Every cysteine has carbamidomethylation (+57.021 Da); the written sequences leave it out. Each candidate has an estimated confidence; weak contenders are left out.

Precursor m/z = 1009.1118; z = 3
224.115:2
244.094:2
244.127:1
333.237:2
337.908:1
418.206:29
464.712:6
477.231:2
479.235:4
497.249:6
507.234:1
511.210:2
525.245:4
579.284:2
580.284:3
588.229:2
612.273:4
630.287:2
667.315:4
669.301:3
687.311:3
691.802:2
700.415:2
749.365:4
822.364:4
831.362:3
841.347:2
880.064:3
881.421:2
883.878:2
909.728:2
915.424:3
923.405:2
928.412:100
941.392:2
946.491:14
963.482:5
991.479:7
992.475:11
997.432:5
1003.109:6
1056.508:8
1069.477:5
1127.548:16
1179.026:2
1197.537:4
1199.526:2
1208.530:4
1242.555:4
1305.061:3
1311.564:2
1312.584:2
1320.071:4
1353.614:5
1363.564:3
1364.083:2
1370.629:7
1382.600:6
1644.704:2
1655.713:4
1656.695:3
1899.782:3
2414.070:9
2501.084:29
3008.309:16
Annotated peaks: 418.206 y4 | 630.287 y6 +PD | 687.311 y7 +G | 831.362 y9 +GS | 928.412 y10 +P | 464.712 y10^2 | 1056.508 y11 +K | 1127.548 y12 +A | 1242.555 y13 +D | 1370.629 y14 +Q | 822.364 y17^2 +GTD | 1179.026 y24^2 | 2414.070 y25 +G | 2501.084 y26 +S | 525.245 b5 | 612.273 b6 +S | 669.301 b7 +G | 941.392 b10 +GNT | 1069.477 b11 +Q | 1197.537 b12 +Q | 1311.564 b13 +N | 1382.600 b14 +A | 691.802 b14^2 | 1655.713 b17 +GTD | 1353.614 y14-17 | 507.234 b5-18 | 923.405 b10-18 | 883.878 b18-17^2 | 497.249 a5 | 1003.109 precursor-18^3 | 244.094 int DQ
ID: TAQSHSGGNTQQNAGTDQDAKPGSGPDGGER (99%)
PTMs: none; Elemental formula: C117H185N43O52; Cleavages seen: 17 of 30; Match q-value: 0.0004; Source protein: NAD-dependent malic enzyme (SRIMR7_13035, A0ABY3YYS3); Taxon: Streptomyces rimosus

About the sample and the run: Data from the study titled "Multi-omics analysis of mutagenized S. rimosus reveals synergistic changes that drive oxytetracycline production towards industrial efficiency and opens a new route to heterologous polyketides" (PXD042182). This sample is of Streptomyces rimosus subsp. rimosus origin. Sample details: material: cells. The protein sample was treated with trypsin for digestion. Recorded on Q Exactive HF. Multiply charged fragments may be listed at their singly charged m/z, since the data were charge-deconvoluted.